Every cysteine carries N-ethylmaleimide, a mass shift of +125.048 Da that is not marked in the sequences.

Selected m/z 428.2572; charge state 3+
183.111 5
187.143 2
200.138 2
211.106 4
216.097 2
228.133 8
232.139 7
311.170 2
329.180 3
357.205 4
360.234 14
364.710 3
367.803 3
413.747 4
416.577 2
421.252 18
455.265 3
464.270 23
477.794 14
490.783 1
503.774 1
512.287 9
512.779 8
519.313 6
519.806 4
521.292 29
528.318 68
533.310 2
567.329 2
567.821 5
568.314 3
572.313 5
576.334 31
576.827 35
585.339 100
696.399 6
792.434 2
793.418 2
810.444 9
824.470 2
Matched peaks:
mz,ion
200.14,a2
211.11,b2-NH3
216.10,int NT
228.13,b2
311.17,b3-H2O
329.18,b3
360.23,y3
364.71,y6^2
421.25,y7^2
477.79,y8^2
490.78,b9^2
519.31,y9-H2O^2
519.81,y9-NH3^2
528.32,y9^2
572.31,y5
576.33,y10-H2O^2
576.83,y10-NH3^2
585.34,y10^2
824.47,y7-NH3
First choice: INTLIRPDGRK, probability 99%
PTMs: none | Theoretical neutral mass: 1281.7517 Da | Mass error: -1.5 ppm | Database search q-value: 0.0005 | Precursor neutral mass: 1281.750 Da | Order taken from the database: P7-D8, R10-K11

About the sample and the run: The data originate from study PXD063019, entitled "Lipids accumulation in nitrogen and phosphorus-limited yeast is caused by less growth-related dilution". The study covers Yarrowia lipolytica and Rhodotorula toruloides. Sample details: strain: IFO0880; material: cells; method: label-free data-dependent acquisition, Orbitrap Fusion Lumos. The peptides come from proteins digested with trypsin. Fragmented by HCD.